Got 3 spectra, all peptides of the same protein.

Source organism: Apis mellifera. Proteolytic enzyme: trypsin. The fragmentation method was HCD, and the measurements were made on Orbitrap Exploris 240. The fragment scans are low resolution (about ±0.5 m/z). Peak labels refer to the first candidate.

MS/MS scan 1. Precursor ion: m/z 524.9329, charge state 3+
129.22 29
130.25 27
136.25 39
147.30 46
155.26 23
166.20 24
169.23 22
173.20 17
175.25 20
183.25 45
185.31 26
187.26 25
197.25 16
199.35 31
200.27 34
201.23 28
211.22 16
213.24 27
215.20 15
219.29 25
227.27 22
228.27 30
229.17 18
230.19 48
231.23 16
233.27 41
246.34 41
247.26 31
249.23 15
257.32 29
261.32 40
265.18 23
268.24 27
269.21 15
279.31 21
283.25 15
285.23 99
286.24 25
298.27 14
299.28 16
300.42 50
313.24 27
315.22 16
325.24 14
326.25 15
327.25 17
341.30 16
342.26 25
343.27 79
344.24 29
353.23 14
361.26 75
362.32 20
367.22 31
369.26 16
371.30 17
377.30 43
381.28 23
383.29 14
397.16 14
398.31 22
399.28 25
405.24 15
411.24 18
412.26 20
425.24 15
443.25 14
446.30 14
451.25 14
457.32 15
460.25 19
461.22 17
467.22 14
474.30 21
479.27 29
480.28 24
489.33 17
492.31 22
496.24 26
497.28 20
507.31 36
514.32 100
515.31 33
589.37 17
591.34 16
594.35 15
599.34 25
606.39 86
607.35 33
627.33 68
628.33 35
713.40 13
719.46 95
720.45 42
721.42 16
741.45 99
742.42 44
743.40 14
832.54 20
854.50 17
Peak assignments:
y1 147.30
y2 246.34
y3 377.30
y4 492.31
y5 606.39
y6 719.46
y7 832.54
b2 285.23
b3 342.26
b4 399.28
b4²⁺ 200.27
b5 514.32
b6 627.33
b7 741.45
b8 854.50
y1-H2O 129.22
y2-H2O 228.27
y5-NH3 589.37
b4-H2O 381.28
b5-H2O 496.24
b7²⁺ or a4 371.30
b5 13C 515.31
y5 13C 607.35
b6 13C 628.33
y6 13C 720.45
b7 13C 742.42
Sequence: FHGGDINILNDMVK
Est. probability: 0.99
Other possibilities: none close

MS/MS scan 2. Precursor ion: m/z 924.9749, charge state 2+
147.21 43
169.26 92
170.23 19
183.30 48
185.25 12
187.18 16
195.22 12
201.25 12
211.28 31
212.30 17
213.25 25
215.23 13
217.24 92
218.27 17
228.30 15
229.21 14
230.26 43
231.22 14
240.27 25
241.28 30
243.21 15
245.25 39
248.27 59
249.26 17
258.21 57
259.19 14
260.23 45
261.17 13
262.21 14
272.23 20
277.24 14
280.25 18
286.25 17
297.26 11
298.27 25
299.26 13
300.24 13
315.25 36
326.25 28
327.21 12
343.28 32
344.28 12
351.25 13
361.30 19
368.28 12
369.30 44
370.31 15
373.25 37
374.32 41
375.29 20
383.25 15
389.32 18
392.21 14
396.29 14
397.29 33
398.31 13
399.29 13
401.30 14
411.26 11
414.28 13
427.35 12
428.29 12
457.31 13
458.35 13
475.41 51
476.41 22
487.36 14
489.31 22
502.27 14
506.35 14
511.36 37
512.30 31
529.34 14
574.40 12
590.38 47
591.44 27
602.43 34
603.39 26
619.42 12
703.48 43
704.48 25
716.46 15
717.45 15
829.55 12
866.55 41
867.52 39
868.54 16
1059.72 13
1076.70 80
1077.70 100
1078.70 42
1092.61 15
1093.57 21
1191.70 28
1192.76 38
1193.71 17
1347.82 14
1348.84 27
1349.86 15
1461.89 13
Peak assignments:
y1 147.21
y2 248.27
y3 361.30
y4 475.41
y5 590.38
y6 703.48
y7 866.55
y9 1076.70
y10 1191.70
y12 1347.82
b2 245.25
b3 373.25
b4 502.27
y4-H2O 457.31
a2 217.24
y4 13C 476.41
y6 13C 704.48
Sequence: LMQEGVDPIYLDNLTK
Est. probability: 0.99
Other possibilities: none close

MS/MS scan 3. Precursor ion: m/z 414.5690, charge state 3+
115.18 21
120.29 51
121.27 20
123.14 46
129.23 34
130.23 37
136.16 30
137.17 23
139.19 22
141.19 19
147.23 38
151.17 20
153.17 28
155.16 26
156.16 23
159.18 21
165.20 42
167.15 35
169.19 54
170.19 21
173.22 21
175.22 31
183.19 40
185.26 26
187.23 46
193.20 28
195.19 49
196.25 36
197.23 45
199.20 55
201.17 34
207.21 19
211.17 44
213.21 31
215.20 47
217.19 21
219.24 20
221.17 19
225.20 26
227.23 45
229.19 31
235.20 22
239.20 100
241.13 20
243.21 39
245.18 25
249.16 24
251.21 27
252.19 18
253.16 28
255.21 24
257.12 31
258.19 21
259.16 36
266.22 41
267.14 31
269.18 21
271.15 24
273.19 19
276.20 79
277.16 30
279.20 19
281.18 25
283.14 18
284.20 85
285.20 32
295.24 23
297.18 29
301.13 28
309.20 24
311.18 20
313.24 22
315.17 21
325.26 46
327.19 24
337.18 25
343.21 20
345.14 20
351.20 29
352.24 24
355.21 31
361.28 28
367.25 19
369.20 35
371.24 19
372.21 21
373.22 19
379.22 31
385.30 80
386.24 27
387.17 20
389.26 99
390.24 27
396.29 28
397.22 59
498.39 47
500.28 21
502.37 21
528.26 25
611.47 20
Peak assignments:
y1 147.23
y2 284.20
y3 385.30
y4 498.39
y5 611.47
b2 276.20
b3 389.26
b4 502.37
y2-H2O 266.22
y3-H2O 367.25
b3-NH3 372.21
a3 361.28
y3 13C 386.24
b3 13C 390.24
Sequence: M(+15.99)QLLEIITHK
Est. probability: 0.99
Other possibilities: none close

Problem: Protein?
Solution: Trifunctional enzyme subunit alpha, mitochondrial (410325, A0A7M7R7K7).

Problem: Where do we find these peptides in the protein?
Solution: MQLLEIITHK (508-517), LMQEGVDPIYLDNLTK (563-578), FHGGDINILNDMVK (613-626).

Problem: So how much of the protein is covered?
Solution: Covered residues: 40/764 (5%).